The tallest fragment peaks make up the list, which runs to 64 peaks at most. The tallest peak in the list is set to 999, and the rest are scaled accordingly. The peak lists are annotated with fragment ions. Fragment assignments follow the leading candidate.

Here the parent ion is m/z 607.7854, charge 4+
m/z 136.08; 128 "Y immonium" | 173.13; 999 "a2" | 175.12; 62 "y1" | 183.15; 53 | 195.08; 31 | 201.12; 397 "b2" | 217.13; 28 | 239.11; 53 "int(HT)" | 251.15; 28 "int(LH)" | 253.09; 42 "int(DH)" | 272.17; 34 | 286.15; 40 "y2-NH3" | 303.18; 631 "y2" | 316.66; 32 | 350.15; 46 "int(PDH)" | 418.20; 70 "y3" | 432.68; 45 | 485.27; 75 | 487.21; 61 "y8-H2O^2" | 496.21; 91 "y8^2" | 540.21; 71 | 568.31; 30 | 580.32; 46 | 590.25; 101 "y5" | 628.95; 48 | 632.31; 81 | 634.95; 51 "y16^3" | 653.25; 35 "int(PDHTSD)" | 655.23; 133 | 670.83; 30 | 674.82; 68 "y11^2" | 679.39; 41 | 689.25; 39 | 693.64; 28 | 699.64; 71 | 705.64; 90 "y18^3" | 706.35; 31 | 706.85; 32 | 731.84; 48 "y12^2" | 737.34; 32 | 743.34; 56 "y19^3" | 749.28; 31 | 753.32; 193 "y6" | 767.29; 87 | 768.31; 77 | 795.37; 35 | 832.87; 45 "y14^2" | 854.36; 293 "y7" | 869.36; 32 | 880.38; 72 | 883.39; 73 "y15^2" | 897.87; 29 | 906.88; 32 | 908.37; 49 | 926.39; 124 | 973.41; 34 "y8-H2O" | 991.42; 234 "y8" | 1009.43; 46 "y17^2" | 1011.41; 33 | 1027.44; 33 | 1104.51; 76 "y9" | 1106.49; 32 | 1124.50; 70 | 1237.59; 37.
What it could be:
- SLLPDHTSDNPFLHTYGDDQR (very high)
PTMs: none; Monoisotopic mass: 2427.1091 Da; Cleavages seen: 16 of 20; From protein: Glutamate receptor ionotropic, NMDA 2A (Grin2a, P35436); Neutral mass: 2427.112 Da; Stretches of unproven order: S1-L2, S8-D9, P11-F12, G17-D18

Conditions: The sample comes from Mus musculus. Cleaved with trypsin. Tandem mass spectra were obtained on LTQ by means of HCD fragmentation.